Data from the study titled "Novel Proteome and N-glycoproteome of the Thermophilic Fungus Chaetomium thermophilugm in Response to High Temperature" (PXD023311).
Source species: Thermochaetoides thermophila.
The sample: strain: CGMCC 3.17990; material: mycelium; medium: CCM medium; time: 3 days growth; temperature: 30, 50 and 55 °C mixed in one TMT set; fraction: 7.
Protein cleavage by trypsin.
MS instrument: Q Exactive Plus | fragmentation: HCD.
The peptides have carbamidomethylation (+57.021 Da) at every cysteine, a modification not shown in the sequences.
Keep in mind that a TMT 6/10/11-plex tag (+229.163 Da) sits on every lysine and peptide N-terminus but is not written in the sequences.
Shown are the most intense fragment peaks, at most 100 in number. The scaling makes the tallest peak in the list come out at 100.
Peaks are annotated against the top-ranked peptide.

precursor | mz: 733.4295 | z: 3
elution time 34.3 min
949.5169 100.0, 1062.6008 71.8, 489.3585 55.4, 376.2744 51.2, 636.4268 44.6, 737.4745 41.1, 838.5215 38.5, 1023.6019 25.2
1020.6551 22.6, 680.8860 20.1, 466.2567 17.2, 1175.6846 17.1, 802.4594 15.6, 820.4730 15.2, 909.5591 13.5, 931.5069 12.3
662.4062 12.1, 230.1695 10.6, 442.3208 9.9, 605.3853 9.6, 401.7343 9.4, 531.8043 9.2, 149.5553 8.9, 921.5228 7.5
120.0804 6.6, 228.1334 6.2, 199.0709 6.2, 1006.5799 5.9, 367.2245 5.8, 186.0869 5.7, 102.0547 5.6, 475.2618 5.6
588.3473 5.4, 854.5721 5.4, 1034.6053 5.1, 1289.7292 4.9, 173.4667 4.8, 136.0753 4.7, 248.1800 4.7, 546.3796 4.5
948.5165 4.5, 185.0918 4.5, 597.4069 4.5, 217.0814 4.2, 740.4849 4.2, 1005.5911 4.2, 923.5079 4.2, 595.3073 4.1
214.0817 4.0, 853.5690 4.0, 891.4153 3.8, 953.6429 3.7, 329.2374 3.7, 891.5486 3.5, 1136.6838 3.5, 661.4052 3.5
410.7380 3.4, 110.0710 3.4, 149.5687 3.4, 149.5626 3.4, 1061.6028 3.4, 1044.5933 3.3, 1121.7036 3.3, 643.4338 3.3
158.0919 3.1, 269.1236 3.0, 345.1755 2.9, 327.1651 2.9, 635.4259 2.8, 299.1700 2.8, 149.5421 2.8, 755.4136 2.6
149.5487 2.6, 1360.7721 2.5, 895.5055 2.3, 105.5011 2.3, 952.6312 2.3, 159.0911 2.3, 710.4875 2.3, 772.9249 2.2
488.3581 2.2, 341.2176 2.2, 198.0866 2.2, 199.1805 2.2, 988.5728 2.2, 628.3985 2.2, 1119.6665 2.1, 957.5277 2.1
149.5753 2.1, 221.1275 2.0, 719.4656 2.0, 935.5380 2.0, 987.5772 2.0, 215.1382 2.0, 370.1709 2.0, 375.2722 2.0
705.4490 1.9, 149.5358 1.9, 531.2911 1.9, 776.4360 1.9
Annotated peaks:
  102.05 Imm-E
  120.08 Imm-F
  136.08 Imm-Y
  158.09 int(NA-28)
  186.09 int(NA)
  199.07 int(SE-18)
  217.08 int(SE)
  228.13 int(IN)
  230.17 whole tag
  299.17 int(INA)
  329.24 b1
  341.22 int(LIN)
  376.27 y1
  442.32 b2
  489.36 y2
  605.39 b3
  636.43 y3
  662.41 b4
  719.47 y4-18
  737.47 y4
  802.46 b6-18
  820.47 b6
  838.52 y5
  891.55 y6-18
  909.56 y6
  921.52 a7
  931.51 b7-18
  949.52 b7
  1005.59 y7-18
  1006.58 y7-17
  1023.60 y7
  1034.61 a8
  1044.59 b8-18
  1062.60 b8
  1119.67 y8-17
  1136.68 y8
  1175.68 b9
  1289.73 b10
  1360.77 b11
Suggested sequence: VIYGASELINATTFIK (very strong)
Mods: only the fixed ones
Calculated monoisotopic mass: 2197.2764 Da
Share of listed intensity explained: 71%
Cleavages seen: 14 of 15
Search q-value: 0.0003
Source protein: Uncharacterized protein (CTHT_0062650, G0SE67)
Protein positions: 690-705
Taxon: Chaetomium thermophilum
Neutral mass: 2197.267 Da
Order not fixed by the main ion series: A5-S6